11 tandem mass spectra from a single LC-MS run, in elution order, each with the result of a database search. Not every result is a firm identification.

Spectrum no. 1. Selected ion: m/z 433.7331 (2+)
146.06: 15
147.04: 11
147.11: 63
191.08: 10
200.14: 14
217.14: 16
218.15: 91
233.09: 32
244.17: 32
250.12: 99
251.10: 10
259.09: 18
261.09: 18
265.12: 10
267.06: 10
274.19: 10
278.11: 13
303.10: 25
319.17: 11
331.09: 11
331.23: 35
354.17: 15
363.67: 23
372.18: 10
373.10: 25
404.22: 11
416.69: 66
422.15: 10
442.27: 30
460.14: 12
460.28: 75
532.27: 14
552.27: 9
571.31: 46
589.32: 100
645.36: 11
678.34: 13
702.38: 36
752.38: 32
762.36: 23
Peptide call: unidentified
Precursor neutral mass: 865.452 Da

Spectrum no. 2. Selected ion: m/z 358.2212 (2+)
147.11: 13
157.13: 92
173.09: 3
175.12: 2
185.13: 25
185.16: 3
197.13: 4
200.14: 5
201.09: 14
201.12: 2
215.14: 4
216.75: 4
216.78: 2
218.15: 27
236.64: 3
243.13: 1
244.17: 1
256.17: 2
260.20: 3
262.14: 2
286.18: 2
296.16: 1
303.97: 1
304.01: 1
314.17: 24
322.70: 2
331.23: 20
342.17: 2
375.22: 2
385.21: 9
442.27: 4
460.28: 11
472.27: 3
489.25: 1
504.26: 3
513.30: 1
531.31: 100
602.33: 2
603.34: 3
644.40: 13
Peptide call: ALAEIAK
Reliability: good, 90%
Mass error: +0.4 ppm; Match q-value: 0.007; Precursor neutral mass: 714.428 Da
Fragment matches:
147.11: 13 y1
157.13: 92 a2
173.09: 3 internal-AE-28
175.12: 2 n/a
185.13: 25 b2
185.16: 3 n/a
197.13: 4 n/a
200.14: 5 y2-18
201.09: 14 internal-AE
201.12: 2 y2-17
215.14: 4 internal-EI-28
216.75: 4 n/a
216.78: 2 n/a
218.15: 27 y2
236.64: 3 n/a
243.13: 1 internal-EI
244.17: 1 n/a
256.17: 2 b3
260.20: 3 n/a
262.14: 2 n/a
286.18: 2 n/a
296.16: 1 internal-LAE-18
303.97: 1 n/a
304.01: 1 n/a
314.17: 24 internal-LAE
322.70: 2 y6^2
331.23: 20 y3
342.17: 2 n/a
375.22: 2 n/a
385.21: 9 b4
442.27: 4 y4-18
460.28: 11 y4
472.27: 3 n/a
489.25: 1 n/a
504.26: 3 n/a
513.30: 1 y5-18
531.31: 100 y5
602.33: 2 n/a
603.34: 3 n/a
644.40: 13 y6

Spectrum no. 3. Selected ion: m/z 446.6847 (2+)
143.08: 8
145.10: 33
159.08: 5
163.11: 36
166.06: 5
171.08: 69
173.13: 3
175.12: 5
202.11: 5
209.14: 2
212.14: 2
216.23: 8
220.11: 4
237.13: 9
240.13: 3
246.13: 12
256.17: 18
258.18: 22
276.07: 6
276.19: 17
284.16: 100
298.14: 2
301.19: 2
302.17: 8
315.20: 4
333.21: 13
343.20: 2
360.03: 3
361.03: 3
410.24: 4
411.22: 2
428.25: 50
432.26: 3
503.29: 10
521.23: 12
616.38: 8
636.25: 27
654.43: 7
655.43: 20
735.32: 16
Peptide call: no peptide assigned
Precursor neutral mass: 891.355 Da

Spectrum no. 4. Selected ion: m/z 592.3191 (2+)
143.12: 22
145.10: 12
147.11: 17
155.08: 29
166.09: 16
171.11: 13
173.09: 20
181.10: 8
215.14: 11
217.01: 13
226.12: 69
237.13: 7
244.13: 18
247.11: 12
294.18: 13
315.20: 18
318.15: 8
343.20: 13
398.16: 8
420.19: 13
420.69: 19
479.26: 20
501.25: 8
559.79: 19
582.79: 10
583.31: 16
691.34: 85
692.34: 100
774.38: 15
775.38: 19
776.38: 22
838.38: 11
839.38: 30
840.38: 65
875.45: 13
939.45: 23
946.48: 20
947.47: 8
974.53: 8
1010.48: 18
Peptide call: unidentified
Precursor neutral mass: 1182.624 Da
Part of the spectrum fits: ATAVM[Oxidation]PDGQFK (2+), giving y1 147.11, b2 173.09, b3 244.13, y2 294.18, b4 343.20, y4 479.26, y6 691.34, y7 838.38

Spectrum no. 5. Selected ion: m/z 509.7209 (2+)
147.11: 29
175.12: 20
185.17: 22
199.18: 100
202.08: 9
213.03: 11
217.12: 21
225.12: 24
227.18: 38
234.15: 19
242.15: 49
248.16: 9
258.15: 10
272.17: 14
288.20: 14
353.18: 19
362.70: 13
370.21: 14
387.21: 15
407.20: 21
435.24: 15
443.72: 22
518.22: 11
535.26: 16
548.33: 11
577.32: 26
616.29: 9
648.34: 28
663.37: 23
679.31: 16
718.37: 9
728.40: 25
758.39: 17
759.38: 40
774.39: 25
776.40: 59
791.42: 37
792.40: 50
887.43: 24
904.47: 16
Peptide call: not identified
Precursor neutral mass: 1017.427 Da

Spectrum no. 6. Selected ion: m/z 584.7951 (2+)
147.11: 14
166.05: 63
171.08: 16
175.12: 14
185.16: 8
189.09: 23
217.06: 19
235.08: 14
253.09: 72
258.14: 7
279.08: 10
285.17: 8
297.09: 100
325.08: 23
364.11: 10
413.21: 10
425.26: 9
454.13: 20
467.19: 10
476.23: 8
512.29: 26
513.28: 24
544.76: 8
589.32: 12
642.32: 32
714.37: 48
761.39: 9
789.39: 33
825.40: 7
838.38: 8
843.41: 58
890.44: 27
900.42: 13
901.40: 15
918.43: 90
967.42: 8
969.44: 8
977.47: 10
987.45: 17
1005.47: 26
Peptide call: VPEPEGQTSPK
Reliability: speculative, 30%
Precursor neutral mass: 1167.576 Da
Fragment matches:
147.11: 14 y1
166.05: 63 n/a
171.08: 16 n/a
175.12: 14 n/a
185.16: 8 n/a
189.09: 23 n/a
217.06: 19 n/a
235.08: 14 n/a
253.09: 72 n/a
258.14: 7 n/a
279.08: 10 n/a
285.17: 8 n/a
297.09: 100 n/a
325.08: 23 n/a
364.11: 10 n/a
413.21: 10 y8-18^2
425.26: 9 n/a
454.13: 20 n/a
467.19: 10 n/a
476.23: 8 n/a
512.29: 26 n/a
513.28: 24 n/a
544.76: 8 n/a
589.32: 12 n/a
642.32: 32 n/a
714.37: 48 n/a
761.39: 9 n/a
789.39: 33 n/a
825.40: 7 y8-18
838.38: 8 b8
843.41: 58 y8
890.44: 27 n/a
900.42: 13 n/a
901.40: 15 n/a
918.43: 90 n/a
967.42: 8 n/a
969.44: 8 n/a
977.47: 10 n/a
987.45: 17 n/a
1005.47: 26 b10-17

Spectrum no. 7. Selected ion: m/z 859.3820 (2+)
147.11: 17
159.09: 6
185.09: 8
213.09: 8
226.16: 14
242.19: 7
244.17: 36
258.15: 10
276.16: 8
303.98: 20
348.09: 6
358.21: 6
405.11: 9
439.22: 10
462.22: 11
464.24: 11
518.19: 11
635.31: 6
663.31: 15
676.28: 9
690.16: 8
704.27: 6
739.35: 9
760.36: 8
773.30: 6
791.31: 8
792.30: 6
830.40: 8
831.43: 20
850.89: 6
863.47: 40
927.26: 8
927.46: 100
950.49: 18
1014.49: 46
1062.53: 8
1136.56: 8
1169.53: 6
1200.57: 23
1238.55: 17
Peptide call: unknown
Precursor neutral mass: 1716.749 Da

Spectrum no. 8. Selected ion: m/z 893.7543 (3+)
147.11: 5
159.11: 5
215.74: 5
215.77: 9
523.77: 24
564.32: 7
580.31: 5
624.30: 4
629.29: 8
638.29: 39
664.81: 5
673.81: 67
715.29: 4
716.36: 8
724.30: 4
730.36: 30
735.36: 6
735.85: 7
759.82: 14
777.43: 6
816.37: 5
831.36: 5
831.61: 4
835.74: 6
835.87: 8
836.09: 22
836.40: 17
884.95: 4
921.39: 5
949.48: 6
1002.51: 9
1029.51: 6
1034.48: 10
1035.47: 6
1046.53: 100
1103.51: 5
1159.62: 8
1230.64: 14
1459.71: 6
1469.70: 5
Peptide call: no peptide assigned
Precursor neutral mass: 2678.241 Da

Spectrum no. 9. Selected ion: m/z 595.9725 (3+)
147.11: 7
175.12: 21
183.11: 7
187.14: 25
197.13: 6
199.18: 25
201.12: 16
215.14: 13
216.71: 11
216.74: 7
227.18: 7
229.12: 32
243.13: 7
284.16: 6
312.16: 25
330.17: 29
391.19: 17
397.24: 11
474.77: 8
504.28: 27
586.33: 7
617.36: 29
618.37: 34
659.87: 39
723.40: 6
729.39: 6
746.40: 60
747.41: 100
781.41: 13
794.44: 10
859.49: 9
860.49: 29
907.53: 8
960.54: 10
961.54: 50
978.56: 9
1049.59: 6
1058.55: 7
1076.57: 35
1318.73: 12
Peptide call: no peptide assigned
Precursor neutral mass: 1784.896 Da
Part of the spectrum fits: IDTIEIITDR (2+), giving y1 175.12, b2 229.12, b3 330.17, y3 391.19, y4 504.28, y5 617.36, y6 746.40, y7 859.49, y8 960.54

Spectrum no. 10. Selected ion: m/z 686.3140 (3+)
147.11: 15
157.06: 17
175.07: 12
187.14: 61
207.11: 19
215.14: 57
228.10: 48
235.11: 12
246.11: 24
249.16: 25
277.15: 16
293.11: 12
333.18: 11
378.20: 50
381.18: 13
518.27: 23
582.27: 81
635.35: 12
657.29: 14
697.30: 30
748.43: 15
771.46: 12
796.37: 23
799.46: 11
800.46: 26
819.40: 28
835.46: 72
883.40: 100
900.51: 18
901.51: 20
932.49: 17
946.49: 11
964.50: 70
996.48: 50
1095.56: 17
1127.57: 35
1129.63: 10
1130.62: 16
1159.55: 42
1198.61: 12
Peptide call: no confident match
Precursor neutral mass: 2055.920 Da

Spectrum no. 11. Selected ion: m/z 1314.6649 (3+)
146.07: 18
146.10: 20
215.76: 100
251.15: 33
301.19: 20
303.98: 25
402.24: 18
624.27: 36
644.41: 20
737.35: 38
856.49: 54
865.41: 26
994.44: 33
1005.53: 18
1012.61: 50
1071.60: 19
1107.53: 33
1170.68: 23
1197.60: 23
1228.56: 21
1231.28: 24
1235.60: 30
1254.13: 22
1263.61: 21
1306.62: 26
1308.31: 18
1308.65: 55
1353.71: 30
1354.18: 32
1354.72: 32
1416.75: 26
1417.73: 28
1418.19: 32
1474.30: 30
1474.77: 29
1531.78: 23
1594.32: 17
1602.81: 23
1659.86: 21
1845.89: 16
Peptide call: none found
Precursor neutral mass: 3940.973 Da

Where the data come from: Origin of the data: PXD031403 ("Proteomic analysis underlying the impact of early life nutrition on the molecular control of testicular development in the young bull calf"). In terms of species, the sample is from Bos taurus. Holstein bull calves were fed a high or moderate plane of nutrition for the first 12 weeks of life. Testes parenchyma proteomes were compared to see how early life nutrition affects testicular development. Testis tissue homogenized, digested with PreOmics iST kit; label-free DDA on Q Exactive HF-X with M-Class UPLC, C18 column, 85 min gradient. Enzymatic digestion was performed using trypsin. Fragmentation was carried out by HCD.